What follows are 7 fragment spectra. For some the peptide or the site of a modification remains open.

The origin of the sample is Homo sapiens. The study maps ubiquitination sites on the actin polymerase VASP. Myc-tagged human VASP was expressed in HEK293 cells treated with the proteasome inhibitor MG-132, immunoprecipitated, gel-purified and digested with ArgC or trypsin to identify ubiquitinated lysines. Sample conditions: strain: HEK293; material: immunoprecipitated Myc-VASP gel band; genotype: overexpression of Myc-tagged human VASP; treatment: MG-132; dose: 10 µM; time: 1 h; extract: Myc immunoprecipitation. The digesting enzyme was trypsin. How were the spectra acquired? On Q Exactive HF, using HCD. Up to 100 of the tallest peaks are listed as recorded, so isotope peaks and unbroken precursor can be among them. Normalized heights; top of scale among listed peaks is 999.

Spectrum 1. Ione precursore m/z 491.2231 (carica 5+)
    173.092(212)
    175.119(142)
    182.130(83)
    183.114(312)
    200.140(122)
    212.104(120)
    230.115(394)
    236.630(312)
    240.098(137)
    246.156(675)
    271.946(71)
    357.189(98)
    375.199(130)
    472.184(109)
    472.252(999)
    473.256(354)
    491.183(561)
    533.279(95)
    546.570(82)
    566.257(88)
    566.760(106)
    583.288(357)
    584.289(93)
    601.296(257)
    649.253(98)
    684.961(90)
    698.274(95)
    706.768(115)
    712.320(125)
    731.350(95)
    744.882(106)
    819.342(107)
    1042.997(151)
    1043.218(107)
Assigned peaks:
173.09 → b2
175.12 → y1
212.10 → internal-TQ-H2O
230.12 → internal-TQ
236.63 → y4(2+)
246.16 → y2
357.19 → y3-H2O
375.20 → y3
472.25 → y4
473.26 → y4 M+1
546.57 → y14(3+)
583.29 → y5-H2O
584.29 → y5-H2O M+1
601.30 → y5
649.25 → y11(2+)
684.96 → y18(3+)
706.77 → y12(2+)
712.32 → y6-H2O
819.34 → y14(2+)
Proposed peptide: ATQVGEKTPKDESANQEEPEAR + a calcium ion in place of two protons (+37.947 Da) (site open) [tentative]

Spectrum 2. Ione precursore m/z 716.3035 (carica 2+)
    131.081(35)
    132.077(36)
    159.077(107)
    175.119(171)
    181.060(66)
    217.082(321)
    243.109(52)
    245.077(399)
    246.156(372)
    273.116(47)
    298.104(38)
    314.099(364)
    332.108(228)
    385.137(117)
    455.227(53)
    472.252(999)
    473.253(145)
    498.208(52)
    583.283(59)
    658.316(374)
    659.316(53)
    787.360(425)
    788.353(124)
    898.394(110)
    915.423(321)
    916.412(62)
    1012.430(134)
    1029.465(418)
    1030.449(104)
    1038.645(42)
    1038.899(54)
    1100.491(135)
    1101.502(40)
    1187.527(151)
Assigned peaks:
131.08 → internal-SA-CO
159.08 → internal-SA
175.12 → y1
217.08 → a2
243.11 → internal-NQ
245.08 → b2
246.16 → y2
314.10 → b3-H2O
332.11 → b3
385.14 → b4-H2O
455.23 → y4-NH3
472.25 → y4
473.25 → y4 M+1
658.32 → y5
659.32 → y5 M+1
787.36 → y6
898.39 → y7-NH3
915.42 → y7
1012.43 → y8-NH3
1029.47 → y8
1100.49 → y9
1101.50 → y9 M+1
1187.53 → y10
Proposed peptide: DESANQEE(cam)PEAR [leaning] / DESANQE(cam)EPEAR [doubtful]
Positional isomers that this scan does not fully resolve.

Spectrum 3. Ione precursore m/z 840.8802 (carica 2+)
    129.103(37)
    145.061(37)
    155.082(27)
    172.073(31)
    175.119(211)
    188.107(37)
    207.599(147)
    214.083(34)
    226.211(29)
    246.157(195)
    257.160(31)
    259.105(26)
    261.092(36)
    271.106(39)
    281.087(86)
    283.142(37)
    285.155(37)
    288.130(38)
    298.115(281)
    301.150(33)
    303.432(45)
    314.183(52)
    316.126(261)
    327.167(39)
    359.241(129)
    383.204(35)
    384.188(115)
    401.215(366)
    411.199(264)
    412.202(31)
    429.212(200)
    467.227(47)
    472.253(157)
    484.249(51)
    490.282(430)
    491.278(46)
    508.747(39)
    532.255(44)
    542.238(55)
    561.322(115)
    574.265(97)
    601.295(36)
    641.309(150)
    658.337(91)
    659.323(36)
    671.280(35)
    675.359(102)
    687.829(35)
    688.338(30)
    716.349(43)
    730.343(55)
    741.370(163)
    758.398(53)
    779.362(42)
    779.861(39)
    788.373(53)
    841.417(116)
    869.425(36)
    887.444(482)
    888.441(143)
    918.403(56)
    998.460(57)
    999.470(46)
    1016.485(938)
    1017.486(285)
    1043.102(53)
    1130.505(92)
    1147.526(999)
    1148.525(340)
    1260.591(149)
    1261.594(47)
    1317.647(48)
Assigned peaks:
145.06 → b2
172.07 → internal-GGG
175.12 → y1
246.16 → y2
259.11 → b4
285.16 → internal-GGGL
288.13 → a5
298.12 → b5-H2O
316.13 → b5
359.24 → y3
401.22 → a6
411.20 → b6-H2O
412.20 → b6-H2O M+1
429.21 → b6
490.28 → y4
542.24 → b7-H2O
561.32 → y5
658.34 → y6-NH3
671.28 → b8-H2O
675.36 → y6
Proposed peptide: SGGGGLMEE(cam)MNAMLAR [tentative] / SGGGGLMEEM(cam)NAMLAR [doubtful] / SGGGGLME(cam)EMNAMLAR [doubtful]
Positional isomers that this scan does not fully resolve.

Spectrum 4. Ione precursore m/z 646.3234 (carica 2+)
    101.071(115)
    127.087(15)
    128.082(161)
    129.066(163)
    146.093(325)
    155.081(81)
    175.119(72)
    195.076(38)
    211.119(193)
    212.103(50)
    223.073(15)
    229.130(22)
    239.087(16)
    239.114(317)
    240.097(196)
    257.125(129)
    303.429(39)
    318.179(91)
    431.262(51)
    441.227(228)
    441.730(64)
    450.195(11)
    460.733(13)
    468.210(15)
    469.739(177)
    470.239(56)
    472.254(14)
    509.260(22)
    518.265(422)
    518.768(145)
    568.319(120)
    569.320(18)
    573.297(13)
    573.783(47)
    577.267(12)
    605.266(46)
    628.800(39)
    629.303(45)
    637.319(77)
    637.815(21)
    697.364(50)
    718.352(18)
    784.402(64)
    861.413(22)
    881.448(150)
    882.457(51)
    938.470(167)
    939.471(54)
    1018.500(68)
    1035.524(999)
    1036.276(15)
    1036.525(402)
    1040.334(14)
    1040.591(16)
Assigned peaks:
101.07 → a1
127.09 → internal-PG-CO
155.08 → internal-PG
175.12 → y1
229.13 → a2
239.11 → b2-H2O
240.10 → b2-NH3
257.13 → b2
318.18 → y2
431.26 → y3
441.23 → y7(2+)
441.73 → y7(2+) M+1
460.73 → y8-H2O(2+)
468.21 → internal-PGPSE
469.74 → y8(2+)
470.24 → y8(2+) M+1
509.26 → y9-H2O(2+)
518.27 → y9(2+)
518.77 → y9(2+) M+1
568.32 → y4
569.32 → y4 M+1
573.78 → y10-NH3(2+)
605.27 → internal-PGPSEH
637.32 → parent-H2O(2+)
637.82 → parent-H2O(2+) M+1
697.36 → y5
784.40 → y6
881.45 → y7
882.46 → y7 M+1
938.47 → y8
939.47 → y8 M+1
1018.50 → y9-NH3
1035.52 → y9
1036.53 → y9 M+1
Proposed peptide: QQPGPSEHIE(me)R [fairly confident]
Theoretical neutral mass: 1290.6317 Da
Precursor error: +0.5 ppm
Organism: Homo sapiens

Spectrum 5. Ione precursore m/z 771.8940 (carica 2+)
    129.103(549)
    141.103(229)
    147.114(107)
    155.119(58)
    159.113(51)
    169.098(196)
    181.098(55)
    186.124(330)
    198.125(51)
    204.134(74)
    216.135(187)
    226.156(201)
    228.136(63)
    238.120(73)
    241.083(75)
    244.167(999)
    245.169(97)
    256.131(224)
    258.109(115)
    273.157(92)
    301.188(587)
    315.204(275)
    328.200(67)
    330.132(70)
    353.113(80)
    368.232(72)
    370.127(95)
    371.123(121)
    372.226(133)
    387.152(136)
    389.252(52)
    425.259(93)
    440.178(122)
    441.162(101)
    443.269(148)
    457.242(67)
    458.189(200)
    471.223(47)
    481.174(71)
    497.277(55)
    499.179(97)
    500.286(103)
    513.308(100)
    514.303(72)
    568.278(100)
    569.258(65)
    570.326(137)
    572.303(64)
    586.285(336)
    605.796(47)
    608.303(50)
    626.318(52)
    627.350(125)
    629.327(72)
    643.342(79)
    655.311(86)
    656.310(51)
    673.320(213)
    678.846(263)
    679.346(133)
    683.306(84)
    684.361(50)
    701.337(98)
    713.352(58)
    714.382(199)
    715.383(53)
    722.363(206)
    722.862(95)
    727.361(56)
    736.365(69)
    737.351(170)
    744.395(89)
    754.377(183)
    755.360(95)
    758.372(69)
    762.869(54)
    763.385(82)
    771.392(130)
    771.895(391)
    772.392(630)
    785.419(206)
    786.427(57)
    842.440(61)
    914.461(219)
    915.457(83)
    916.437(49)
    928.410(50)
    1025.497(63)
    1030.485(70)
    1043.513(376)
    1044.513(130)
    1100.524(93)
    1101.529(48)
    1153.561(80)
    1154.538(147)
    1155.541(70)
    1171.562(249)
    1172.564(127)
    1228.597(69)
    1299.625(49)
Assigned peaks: none made
Proposed peptide: none found

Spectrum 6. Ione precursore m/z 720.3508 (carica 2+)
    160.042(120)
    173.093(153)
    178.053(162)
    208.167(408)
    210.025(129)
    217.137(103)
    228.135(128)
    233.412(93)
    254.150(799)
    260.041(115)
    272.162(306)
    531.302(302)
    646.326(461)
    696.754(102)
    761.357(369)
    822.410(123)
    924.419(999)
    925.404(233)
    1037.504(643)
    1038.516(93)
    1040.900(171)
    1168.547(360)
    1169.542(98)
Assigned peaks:
173.09 → b2
254.15 → b3-H2O
272.16 → b3
531.30 → y4
646.33 → y5
761.36 → y6
924.42 → y7
1037.50 → y8
1038.52 → y8 M+1
1168.55 → y9
1169.54 → y9 M+1
Proposed peptide: ATVMLYDDGNK(cam)R [leaning]

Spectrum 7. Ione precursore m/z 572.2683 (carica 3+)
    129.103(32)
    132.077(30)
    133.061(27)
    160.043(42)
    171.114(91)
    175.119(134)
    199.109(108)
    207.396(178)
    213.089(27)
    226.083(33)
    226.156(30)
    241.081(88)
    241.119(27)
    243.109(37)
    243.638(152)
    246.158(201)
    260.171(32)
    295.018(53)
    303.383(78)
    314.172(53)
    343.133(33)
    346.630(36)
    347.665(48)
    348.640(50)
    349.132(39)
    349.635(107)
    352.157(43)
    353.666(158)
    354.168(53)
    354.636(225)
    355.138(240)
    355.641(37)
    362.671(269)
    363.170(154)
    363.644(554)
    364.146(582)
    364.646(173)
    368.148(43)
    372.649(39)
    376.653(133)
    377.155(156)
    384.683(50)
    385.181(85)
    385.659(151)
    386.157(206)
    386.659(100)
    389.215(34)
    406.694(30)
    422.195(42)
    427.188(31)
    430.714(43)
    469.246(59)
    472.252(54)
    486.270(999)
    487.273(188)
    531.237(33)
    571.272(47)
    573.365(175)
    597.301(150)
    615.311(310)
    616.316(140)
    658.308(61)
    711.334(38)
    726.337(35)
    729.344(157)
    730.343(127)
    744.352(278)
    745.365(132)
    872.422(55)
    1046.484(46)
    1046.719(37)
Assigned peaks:
171.11 → a2
175.12 → y1
199.11 → b2
243.64 → y4(2+)
246.16 → y2
389.22 → y3
422.20 → b8(2+)
469.25 → y4-NH3
486.27 → y4
487.27 → y4 M+1
597.30 → y5-H2O
615.31 → y5
616.32 → y5 M+1
658.31 → b6
711.33 → b7-H2O
726.34 → y6-H2O
729.34 → b7
730.34 → b7 M+1
744.35 → y6
872.42 → y7
Proposed peptide: TPKDESANQEEPE(me)AR [fairly confident]
Theoretical neutral mass: 1713.7806 Da
Precursor error: +1.5 ppm
Organism: Homo sapiens